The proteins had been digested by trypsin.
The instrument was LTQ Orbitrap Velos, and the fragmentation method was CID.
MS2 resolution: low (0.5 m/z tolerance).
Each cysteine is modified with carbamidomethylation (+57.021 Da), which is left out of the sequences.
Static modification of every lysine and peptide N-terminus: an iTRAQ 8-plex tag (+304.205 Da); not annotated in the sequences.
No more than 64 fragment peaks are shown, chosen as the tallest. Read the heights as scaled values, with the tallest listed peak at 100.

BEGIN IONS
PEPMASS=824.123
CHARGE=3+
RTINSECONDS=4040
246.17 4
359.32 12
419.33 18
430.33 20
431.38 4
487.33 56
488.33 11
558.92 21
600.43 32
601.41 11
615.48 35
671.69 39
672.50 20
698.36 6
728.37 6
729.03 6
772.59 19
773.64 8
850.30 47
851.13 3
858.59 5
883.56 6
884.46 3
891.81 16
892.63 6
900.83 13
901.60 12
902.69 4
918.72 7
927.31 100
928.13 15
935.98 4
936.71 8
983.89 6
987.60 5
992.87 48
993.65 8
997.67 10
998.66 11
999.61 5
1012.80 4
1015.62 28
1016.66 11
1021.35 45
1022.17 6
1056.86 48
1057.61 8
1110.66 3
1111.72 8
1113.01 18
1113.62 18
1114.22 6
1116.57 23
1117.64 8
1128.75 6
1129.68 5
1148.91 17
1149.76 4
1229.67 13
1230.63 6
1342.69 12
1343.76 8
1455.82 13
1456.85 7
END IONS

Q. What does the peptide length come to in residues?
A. Number of residues: 20.

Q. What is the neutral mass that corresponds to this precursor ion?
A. From (m/z − 1.00728) × 3 we get 2469.347 Da.

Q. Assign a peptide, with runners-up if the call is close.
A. NPDNLEELLLNETALGALAR
Estimated confidence: 90%

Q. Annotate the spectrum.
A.
y2 246.17
y3 359.32
b1 419.33
y4 430.33
y4 isotope 431.38
y5 487.33
b7++ 558.92
y6 600.43
y6 isotope 601.41
b8++ 615.48
y7 or b9++ 671.69
y8 772.59
y8 isotope 773.64
b12++ 850.30
b5 858.59
y9-H2O 883.56
y9-H2O isotope 884.46
b13-H2O++ 891.81
b13++ 900.83
y9 901.60
y9 isotope 902.69
b14-H2O++ 927.31
b14++ 935.98
b6 987.60
b15++ 992.87
y10 1015.62
y10 isotope 1016.66
b16++ 1021.35
b17++ 1056.86
y11-H2O 1110.66
y11-NH3 1111.72
b18++ 1113.01
b7 1116.57
b7 isotope 1117.64
y11 1128.75
b19++ 1148.91
b8 1229.67
b8 isotope 1230.63
b9 1342.69
b9 isotope 1343.76
b10 1455.82
b10 isotope 1456.85

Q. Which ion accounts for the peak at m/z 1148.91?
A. Peak at m/z 1148.91, assigned b19++: the first 19 residues (NPDNLEELLLNETALGALA), charge 2+.

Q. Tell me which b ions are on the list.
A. b1, b5, b6, b7, b8, b9, b10, b12, b13, b14, b15, b16, b17, b18 and b19.

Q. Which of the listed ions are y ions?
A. y2, y3, y4, y5, y6, y8, y9, y10 and y11.